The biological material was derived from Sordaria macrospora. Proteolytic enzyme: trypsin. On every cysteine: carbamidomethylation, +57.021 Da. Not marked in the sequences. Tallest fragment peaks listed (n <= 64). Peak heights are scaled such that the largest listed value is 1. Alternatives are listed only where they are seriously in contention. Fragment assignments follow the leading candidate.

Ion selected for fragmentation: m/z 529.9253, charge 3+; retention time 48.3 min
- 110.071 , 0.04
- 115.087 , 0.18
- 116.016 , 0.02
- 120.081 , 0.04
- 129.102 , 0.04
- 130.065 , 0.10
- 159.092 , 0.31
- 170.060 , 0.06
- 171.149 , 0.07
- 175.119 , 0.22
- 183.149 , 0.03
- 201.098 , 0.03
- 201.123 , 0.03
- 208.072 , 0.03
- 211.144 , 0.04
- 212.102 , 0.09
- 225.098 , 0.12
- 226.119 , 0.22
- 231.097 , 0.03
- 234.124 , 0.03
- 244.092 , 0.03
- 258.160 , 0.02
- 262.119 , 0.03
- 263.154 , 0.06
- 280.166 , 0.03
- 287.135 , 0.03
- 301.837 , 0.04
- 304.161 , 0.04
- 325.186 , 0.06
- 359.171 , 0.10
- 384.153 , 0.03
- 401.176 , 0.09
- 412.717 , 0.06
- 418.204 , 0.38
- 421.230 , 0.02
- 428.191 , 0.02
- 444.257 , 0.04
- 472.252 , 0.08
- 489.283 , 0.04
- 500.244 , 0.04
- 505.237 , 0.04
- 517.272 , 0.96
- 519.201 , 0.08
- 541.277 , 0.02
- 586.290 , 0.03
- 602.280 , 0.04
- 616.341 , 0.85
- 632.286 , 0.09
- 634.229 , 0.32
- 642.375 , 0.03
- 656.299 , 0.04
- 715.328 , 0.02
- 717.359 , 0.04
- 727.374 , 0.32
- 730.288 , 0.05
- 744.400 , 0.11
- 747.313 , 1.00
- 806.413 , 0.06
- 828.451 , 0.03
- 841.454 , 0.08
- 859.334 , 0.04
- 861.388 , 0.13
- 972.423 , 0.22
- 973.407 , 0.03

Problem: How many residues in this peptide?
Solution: Number of residues: 13.

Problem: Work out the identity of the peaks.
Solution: 175.119 (y1); 304.161 (y2); 418.204 (y3); 517.272 (y4); 616.341 (y5); 744.400 (y6); 841.454 (y7); 421.230 (y7^2+); 211.144 (b2); 325.186 (b3); 472.252 (b4); 632.286 (b5); 747.313 (b6); 972.423 (b8); 287.135 (y2-NH3); 401.176 (y3-NH3); 500.244 (y4-NH3); 727.374 (y6-NH3); 412.717 (y7-NH3^2+); 730.288 (b6-NH3); 183.149 (a2); 444.257 (a4); 212.102 (PN internal); 226.119 (PQ internal); 234.124 (NF-CO internal); 244.092 (NE internal); 262.119 (NF internal); 359.171 (PNF internal); 519.201 (PNFC internal); 634.229 (PNFCD internal); 120.081 (imm. F)

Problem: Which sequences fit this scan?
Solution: IPNFCDPQVVNER, almost certain

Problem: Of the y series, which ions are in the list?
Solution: y1, y2, y3, y4, y5, y6 and y7.